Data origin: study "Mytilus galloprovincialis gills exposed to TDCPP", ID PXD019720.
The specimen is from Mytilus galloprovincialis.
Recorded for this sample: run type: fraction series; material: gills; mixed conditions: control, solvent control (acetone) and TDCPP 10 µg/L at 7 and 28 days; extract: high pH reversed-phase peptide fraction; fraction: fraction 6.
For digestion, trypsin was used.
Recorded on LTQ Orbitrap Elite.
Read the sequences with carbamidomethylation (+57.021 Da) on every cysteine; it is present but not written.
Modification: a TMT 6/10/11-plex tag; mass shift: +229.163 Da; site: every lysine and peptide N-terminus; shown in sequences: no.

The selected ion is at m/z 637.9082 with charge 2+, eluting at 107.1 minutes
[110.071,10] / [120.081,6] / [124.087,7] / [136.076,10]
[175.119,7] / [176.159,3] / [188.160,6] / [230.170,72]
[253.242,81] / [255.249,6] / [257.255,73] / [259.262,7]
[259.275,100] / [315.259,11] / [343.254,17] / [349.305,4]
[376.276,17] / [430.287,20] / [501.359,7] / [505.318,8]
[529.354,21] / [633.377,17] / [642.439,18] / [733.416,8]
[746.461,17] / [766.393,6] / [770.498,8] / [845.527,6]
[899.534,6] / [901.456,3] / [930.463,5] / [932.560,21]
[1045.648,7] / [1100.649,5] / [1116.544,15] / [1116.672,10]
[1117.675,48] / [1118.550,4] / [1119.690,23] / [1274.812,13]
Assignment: LSVIQEK, 0.99
Chemical formula: C52[13C]8H105N11[15N]2O16
Calculated mass: 1273.8011 Da
Precursor mass error: +0.6 ppm
Bonds covered: 6 of 6
Order not fixed by the main ion series: none
What each peak is:
376.276	y1
505.318	y2
633.377	y3
746.461	y4
845.527	y5
932.560	y6
343.254	b1
430.287	b2
529.354	b3
642.439	b4
770.498	b5
899.534	b6
315.259	a1
501.359	a3
1274.812	p
230.170	tag ion